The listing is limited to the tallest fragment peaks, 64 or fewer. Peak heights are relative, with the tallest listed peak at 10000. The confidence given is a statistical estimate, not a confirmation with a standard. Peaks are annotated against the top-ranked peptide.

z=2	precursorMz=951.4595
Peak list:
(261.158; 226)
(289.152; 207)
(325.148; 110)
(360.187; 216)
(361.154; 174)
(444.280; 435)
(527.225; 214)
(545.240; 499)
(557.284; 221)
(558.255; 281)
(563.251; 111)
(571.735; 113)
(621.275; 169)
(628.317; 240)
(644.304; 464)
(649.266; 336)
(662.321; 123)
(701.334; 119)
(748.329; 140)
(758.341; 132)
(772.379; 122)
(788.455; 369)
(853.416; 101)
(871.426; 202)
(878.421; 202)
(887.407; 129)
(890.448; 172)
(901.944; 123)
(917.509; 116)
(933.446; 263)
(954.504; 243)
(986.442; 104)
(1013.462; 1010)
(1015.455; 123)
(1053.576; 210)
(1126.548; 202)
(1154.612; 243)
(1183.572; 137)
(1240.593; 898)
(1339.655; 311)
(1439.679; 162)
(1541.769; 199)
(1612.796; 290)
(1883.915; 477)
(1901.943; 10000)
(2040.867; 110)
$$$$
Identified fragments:
- 557.284: y4
- 628.317: y5 +A
- 1013.462: y8 +PC[+57.0215]Q
- 1126.548: y9 +L
- 1183.572: y10 +G
- 1240.593: y11 +G
- 1339.655: y12 +V
- 1541.769: y14 +TT
- 1612.796: y15 +A
- 361.154: b4
- 563.251: b6 +TT
- 662.321: b7 +V
- 545.240: b6-H2O
- 644.304: b7-H2O
- 701.334: b8-H2O
- 871.426: b10-H2O
Call: GTMATTVGGLPC[+57.0215]QAWSHK (high, 90%)
Modified residues: carbamidomethylation on C12 | Chemical formula: C81H128N24O25S2 | Precursor mass error: +6.3 ppm | Intensity explained: 25% | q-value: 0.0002 | Order not shown by the fragments: G1-M3, P11-Q13, W15-K18

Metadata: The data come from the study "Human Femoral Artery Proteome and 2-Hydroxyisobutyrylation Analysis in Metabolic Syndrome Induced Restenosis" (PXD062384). The sample under study is from Homo sapiens. The peptides come from proteins digested with trypsin. The mass spectrometer was timsTOF Pro. Fragment m/z values are singly charged equivalents where a charge could be assigned, and as recorded otherwise.